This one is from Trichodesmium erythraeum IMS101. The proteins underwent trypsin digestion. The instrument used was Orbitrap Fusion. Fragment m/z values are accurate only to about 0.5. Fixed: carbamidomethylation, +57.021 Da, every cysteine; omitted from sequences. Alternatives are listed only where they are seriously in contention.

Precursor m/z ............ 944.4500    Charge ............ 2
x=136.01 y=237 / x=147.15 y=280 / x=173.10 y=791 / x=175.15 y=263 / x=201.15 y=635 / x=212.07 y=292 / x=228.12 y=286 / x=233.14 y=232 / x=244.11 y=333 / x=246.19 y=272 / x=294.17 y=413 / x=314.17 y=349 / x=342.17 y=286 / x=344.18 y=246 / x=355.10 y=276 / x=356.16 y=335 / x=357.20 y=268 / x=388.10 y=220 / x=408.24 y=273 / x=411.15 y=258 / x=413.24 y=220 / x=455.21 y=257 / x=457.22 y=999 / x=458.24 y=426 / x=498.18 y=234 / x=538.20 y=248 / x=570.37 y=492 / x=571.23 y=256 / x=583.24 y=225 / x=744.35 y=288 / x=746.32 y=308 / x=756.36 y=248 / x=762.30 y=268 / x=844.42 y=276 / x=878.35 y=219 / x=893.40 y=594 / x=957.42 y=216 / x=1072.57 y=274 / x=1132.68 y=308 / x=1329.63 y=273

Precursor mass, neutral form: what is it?
Computed: 1886.885 Da. Method: (m/z − 1.00728) × 2.

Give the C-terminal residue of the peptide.
Lysine, symbol K.

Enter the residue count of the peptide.
Peptide length = 15 residues.

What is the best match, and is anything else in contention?
SLLDQENMNSWIYFK (prob. 0.99)

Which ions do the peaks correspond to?
y1 147.15
y2 294.17
y3 457.22
y4 570.37
y5 756.36
y7 957.42
y13++ 844.42
b2 201.15
b3 314.17
b10 1132.68
b4-H2O 411.15
a2 173.10
immonium Y 136.01
y3 13C 458.24